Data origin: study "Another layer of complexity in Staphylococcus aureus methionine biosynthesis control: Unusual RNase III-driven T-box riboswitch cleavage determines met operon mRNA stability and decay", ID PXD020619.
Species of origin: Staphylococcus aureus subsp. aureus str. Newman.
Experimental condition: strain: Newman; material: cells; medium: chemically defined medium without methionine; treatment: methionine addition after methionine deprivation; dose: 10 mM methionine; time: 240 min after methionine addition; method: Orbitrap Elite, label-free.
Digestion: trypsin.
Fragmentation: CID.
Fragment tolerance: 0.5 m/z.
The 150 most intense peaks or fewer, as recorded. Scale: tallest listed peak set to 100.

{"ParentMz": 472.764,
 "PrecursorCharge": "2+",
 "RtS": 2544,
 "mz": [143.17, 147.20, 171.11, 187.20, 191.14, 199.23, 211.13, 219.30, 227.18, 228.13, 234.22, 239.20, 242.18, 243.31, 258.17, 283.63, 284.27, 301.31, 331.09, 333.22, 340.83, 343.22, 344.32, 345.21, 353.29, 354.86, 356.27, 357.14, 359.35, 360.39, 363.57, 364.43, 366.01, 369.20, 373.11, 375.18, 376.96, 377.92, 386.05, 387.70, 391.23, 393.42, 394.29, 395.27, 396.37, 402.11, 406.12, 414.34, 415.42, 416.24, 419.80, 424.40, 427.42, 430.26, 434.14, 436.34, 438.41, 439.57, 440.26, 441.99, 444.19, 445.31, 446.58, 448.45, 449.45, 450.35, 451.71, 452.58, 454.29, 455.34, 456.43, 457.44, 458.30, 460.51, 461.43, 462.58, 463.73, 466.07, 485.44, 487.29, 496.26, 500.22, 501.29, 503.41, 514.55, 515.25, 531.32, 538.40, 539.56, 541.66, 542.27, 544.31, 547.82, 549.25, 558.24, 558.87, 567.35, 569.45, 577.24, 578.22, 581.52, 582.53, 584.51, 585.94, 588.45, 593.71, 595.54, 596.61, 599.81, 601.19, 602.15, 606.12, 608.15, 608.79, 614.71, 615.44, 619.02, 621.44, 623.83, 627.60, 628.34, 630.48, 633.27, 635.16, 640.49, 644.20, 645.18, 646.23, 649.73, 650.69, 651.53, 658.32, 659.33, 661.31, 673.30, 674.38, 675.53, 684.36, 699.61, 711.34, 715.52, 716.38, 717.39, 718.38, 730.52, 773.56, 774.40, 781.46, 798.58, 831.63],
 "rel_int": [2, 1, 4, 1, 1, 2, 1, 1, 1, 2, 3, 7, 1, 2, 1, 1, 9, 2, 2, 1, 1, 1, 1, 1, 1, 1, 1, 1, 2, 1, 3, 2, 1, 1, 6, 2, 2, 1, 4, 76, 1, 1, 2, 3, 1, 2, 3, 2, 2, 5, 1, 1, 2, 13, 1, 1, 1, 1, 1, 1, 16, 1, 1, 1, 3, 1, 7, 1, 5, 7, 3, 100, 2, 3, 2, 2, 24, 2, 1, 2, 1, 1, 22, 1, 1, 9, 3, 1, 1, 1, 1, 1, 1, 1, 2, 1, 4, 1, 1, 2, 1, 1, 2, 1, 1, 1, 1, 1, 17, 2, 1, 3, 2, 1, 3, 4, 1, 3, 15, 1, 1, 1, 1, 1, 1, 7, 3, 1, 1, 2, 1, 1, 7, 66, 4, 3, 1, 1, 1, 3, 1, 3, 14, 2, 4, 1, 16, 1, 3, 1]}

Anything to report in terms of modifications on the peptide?
Yes, it bears carbamidomethylation on C4.

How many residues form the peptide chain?
Peptide length = 9 residues.

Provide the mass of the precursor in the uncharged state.
943.513 Da, found by subtracting 1.00728 from the m/z and multiplying the difference by 2.

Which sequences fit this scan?
GLIC[Carbamidomethyl]APVSK
Certainty: confident, 99%
Close rivals: -

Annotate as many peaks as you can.
a2 at 143.17, b2 at 171.11, y2 at 234.22, b3 at 284.27, y7++ at 387.70, a4 at 416.24, y4 at 430.26, b4 at 444.19, b4 M+1 at 445.31, precursor-H2O++ at 463.73, y5 at 501.29, b5 at 515.25, y6 at 661.31, b7 at 711.34, y7 at 774.40